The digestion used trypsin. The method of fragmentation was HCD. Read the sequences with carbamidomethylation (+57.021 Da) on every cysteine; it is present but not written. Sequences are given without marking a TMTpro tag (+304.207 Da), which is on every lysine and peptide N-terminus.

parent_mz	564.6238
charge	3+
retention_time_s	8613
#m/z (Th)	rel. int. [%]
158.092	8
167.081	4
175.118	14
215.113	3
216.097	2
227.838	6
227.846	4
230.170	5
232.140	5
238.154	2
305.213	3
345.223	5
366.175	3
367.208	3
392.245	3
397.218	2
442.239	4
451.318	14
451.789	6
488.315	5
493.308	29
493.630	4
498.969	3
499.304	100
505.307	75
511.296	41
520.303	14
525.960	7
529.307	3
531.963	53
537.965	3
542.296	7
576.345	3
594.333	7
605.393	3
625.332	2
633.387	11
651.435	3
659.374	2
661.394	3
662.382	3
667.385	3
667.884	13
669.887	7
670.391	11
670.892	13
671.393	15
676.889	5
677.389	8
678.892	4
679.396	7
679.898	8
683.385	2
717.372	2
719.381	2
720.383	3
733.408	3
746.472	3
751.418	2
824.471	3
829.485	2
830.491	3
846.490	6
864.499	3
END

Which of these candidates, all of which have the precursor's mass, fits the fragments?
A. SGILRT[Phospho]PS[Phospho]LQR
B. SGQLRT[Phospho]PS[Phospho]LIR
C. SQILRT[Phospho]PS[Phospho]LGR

The peptide is SQILRT[Phospho]PS[Phospho]LGR (C). Ion types: b and y; matched: 2 for A, 2 for B and 9 for C.

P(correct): 0.99
Fragment assignments:
mz,ion
158.092,y1-NH3
175.118,y1
215.113,y2-NH3
232.140,y2
305.213,tag ion
345.223,y3
392.245,b1
451.789,b5(2+)
493.308,b6-H3PO4(2+)
511.296,y5-H3PO4
520.303,b2
531.963,precursor-H3PO4(3+)
542.296,b6(2+)
605.393,a3
625.332,b8-H3PO4(2+)
633.387,b3
746.472,b4